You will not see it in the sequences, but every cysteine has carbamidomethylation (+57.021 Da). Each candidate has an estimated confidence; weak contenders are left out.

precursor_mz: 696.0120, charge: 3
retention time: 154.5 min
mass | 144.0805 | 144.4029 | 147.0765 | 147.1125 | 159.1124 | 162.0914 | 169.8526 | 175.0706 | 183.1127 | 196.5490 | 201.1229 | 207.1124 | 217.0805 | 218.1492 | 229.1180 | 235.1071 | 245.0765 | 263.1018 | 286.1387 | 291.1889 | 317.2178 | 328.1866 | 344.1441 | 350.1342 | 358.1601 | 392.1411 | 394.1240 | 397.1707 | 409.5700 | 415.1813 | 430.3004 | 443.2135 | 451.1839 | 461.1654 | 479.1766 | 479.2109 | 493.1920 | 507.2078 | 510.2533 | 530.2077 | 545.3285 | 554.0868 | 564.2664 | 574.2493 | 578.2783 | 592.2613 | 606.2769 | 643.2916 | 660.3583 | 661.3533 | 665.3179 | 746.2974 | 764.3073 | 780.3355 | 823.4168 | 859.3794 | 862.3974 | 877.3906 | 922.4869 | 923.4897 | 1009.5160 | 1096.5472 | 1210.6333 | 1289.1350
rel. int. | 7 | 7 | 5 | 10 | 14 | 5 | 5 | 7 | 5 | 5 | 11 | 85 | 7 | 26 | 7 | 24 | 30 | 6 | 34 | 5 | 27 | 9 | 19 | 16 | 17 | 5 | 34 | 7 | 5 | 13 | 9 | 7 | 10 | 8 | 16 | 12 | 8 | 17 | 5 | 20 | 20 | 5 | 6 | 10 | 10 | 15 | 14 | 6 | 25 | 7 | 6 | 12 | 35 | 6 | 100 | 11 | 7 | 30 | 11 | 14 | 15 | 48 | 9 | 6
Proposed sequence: SFDELGDIISSVYDDLVAK, 0.99
Mass error: -0.6 ppm
Explained intensity: 82%
Cleavages seen: 16 of 18
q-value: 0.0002
Species: Sparus aurata
Measured neutral mass: 2085.014 Da
Order not fixed by the main ion series: S1-F2, G6-D7
Annotated peaks: int. SS-CO at 147.0765 | y1 at 147.1125 | y3++ at 159.1124 | int. SS at 175.0706 | y2-NH3 at 201.1229 | a2 at 207.1124 | int. DE-CO at 217.0805 | y2 at 218.1492 | int. DI at 229.1180 | b2 at 235.1071 | int. DE at 245.0765 | int. FD at 263.1018 | int. LGD at 286.1387 | y3 at 317.2178 | int. DLV at 328.1866 | int. DDL at 344.1441 | b3 at 350.1342 | int. DEL at 358.1601 | int. FDE at 392.1411 | int. YDD at 394.1240 | int. DELG at 415.1813 | y4 at 430.3004 | int. DDLV at 443.2135 | a4 at 451.1839 | b4-H2O at 461.1654 | b4 at 479.1766 | int. VYDD at 493.1920 | int. YDDL at 507.2078 | y5 at 545.3285 | a5 at 564.2664 | b5-H2O at 574.2493 | b5 at 592.2613 | y6 at 660.3583 | b7-H2O at 746.2974 | b7 at 764.3073 | y7 at 823.4168 | b8-H2O at 859.3794 | b8 at 877.3906 | y8 at 922.4869 | y9 at 1009.5160 | y10 at 1096.5472

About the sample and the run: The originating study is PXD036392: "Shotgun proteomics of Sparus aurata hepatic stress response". In terms of species, the sample is from Sparus aurata. The protease here was trypsin. The experiment used Q Exactive as its mass spectrometer.